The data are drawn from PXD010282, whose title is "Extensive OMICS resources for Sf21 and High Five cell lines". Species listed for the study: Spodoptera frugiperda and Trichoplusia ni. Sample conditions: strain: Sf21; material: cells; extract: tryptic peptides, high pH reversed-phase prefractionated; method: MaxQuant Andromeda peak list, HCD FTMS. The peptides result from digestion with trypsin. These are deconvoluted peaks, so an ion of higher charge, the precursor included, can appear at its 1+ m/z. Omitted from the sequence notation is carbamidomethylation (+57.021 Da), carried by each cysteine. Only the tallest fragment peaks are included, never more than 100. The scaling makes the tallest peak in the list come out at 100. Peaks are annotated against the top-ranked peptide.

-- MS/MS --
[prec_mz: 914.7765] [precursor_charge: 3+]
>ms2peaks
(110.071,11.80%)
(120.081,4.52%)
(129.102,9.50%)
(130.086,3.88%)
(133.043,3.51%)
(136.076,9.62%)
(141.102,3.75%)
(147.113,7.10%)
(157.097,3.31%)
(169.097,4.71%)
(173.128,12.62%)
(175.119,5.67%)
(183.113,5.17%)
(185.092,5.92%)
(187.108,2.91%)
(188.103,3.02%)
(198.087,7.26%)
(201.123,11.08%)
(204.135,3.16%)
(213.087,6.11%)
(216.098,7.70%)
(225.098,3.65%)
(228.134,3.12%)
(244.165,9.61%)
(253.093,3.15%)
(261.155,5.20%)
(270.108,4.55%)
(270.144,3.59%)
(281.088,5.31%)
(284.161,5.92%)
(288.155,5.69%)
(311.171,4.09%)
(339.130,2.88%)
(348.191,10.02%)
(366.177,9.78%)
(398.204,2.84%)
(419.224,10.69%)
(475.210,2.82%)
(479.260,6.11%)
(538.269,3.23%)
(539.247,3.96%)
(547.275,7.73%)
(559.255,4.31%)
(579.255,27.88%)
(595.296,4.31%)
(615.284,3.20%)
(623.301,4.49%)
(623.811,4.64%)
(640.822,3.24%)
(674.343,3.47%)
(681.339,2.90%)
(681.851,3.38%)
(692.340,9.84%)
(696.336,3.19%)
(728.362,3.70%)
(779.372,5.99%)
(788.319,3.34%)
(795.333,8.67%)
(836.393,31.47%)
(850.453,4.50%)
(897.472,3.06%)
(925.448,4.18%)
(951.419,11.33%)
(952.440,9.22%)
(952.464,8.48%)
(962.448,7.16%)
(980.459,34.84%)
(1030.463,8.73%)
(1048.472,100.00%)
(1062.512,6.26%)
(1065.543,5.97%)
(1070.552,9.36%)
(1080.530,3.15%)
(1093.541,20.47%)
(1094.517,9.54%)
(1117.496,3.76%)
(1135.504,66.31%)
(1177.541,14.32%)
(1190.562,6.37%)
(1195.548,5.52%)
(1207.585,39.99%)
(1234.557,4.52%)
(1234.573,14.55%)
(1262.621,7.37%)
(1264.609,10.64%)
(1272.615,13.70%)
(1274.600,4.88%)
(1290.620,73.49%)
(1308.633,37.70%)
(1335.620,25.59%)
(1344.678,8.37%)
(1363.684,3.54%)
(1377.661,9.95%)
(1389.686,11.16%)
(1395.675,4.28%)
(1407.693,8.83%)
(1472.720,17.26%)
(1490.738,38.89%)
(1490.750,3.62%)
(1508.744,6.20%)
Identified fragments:
- 1048.472: y11
- 1290.620: b12-H2O
- 1135.504: y12
- 1207.585: b11
- 1490.738: b14-H2O
- 1308.633: b12
- 980.459: b9
- 836.393: y9
- 579.255: y6
- 1335.620: y14
- 1093.541: b10
- 1234.573: y13
- 110.071: imm(H)
- 951.419: y10
- 1389.686: b13-H2O
- 201.123: a2
- 419.224: y5
- 348.191: y4
- 692.340: y7
- 366.177: b3
- 136.076: imm(Y)
- 129.102: y1-H2O
- 1407.693: b13
- 1030.463: y11-H2O
- 952.464: a9
- 547.275: b10 2+
- 216.098: internal NT
- 198.087: internal NT-H2O
- 962.448: b9-H2O
- 147.113: y1
- 1190.562: b11-NH3
- 1508.744: b14
- 213.087: internal PD
- 479.260: b4
- 779.372: y8
- 1065.543: a10
- 185.092: internal SP
- 284.161: internal VSP
- 288.155: internal TVS
- 261.155: y3
- 270.108: internal PDG
- 559.255: y12-H2O 2+
- 595.296: b11-H2O 2+
- 130.086: y1-NH3
- 1117.496: y12-H2O
- 225.098: internal HS
- 270.144: internal TVS-H2O
- 133.043: imm(C(cam))
- 157.097: internal SP-CO
- 538.269: b10-H2O 2+
- 204.135: y2
- 253.093: internal N[+0.9840]H
- 228.134: internal LN
- 188.103: internal NT-CO
- 187.108: y2-NH3
Peptide candidates:
- IN[+0.9840]HLGHSGYLNTVTVSPDGSLCASGGK | fairly high
PTMs: deamidation on N2
Elemental formula: C116H184N34O41S
Calculated monoisotopic mass: 2741.3079 Da
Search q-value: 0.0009
Protein match: Small ribosomal subunit protein RACK1 (LOC118272196, A0A2H1WAA4)
Residues: 186-212
Taxon: Spodoptera frugiperda